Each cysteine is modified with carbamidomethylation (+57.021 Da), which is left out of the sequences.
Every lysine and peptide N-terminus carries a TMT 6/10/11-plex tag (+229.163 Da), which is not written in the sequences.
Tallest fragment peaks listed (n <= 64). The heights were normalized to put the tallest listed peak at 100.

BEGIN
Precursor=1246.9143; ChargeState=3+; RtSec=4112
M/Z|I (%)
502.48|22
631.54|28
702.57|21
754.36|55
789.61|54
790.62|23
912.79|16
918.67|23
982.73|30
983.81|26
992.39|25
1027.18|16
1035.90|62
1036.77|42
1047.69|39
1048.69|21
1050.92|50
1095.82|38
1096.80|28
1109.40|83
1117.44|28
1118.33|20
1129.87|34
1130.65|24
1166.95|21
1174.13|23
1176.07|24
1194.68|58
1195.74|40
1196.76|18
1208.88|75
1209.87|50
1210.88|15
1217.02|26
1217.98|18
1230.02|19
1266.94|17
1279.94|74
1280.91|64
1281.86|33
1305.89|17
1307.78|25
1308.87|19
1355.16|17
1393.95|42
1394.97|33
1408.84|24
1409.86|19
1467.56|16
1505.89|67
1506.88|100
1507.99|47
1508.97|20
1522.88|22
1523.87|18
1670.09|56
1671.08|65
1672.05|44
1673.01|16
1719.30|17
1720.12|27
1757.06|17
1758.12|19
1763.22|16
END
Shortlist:
#1 EFIFSELLANLYSCGDQNTLM(+15.99)EESAEQAQR, almost certain, 99%
Modified residues: oxidation on M21
Calculated monoisotopic mass: 3737.7392 Da
Error: -4.8 ppm
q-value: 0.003
Residues whose order the peaks leave open: E1-E6, C14-Q17, Q27-R30
Ion assignments: [(502.48, "y4+"), (631.54, "y5+"), (702.57, "y6+"), (789.61, "y7+"), (790.62, "y7+ iso1"), (918.67, "y8+"), (982.73, "b6+"), (992.39, "y17++"), (1035.90, "y18++"), (1047.69, "y9+"), (1048.69, "y9+ iso1"), (1095.82, "b7+"), (1096.80, "b7+ iso1"), (1109.40, "b17++"), (1117.44, "y19++"), (1194.68, "y10+"), (1195.74, "y10+ iso1"), (1208.88, "b8+"), (1209.87, "b8+ iso1"), (1217.02, "b19++"), (1279.94, "b9+"), (1280.91, "b9+ iso1"), (1307.78, "y11+"), (1308.87, "y11+ iso1"), (1393.95, "b10+"), (1394.97, "b10+ iso1"), (1408.84, "y12+"), (1409.86, "y12+ iso1"), (1505.89, "y13-NH3+"), (1506.88, "b11+"), (1507.99, "b11+ iso1"), (1522.88, "y13+"), (1523.87, "y13+ iso1"), (1670.09, "b12+"), (1671.08, "b12+ iso1"), (1757.06, "b13+"), (1758.12, "b13+ iso1")]

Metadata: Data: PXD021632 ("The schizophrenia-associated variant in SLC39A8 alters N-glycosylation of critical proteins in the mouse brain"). Conditions of this sample: organism: Mus musculus; material: cerebral cortex; time: adult; extract: N-glycopeptides (HILIC and multi-lectin enrichment, PNGase F deglycosylated); fraction: 11. Proteins were cut into peptides with trypsin. Recorded with CID fragmentation (instrument: Orbitrap Fusion Lumos). Fragment tolerance: 0.5 m/z.